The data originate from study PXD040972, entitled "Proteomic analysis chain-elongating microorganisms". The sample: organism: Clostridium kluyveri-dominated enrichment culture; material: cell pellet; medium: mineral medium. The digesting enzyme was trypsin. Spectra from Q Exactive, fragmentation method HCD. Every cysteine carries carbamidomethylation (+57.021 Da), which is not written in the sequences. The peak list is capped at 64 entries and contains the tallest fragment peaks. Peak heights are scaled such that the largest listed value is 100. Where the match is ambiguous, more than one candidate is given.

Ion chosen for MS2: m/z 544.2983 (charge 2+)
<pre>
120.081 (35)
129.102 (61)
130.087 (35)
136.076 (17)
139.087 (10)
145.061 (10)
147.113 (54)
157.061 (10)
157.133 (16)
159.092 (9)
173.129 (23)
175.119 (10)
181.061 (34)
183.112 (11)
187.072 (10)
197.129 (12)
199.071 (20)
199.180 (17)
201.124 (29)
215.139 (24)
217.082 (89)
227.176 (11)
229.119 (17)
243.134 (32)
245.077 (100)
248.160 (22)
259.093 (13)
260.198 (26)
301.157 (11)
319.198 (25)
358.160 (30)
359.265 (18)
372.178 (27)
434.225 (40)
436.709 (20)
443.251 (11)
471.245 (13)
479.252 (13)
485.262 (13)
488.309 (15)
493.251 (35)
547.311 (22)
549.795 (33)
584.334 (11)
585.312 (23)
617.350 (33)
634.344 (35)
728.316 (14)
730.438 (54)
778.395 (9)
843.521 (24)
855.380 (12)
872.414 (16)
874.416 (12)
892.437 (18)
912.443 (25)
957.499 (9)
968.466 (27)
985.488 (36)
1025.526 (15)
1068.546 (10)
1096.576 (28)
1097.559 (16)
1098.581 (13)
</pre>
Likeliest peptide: DEILEEVLK
Assignment confidence: very strong
PTMs: none; Chemical formula: C48H82N10O18; Error: +1.1 ppm; Intensity explained: 40%; Bond coverage: 7 of 8
What each peak is:
- 129.102: y1-H2O
- 130.087: y1-NH3
- 147.113: y1
- 217.082: a2
- 245.077: b2
- 260.198: y2
- 358.160: b3
- 359.265: y3
- 372.178: int LEE
- 443.251: a4
- 471.245: b4
- 485.262: int EILE
- 488.309: y4
- 617.350: y5
- 730.438: y6
- 843.521: y7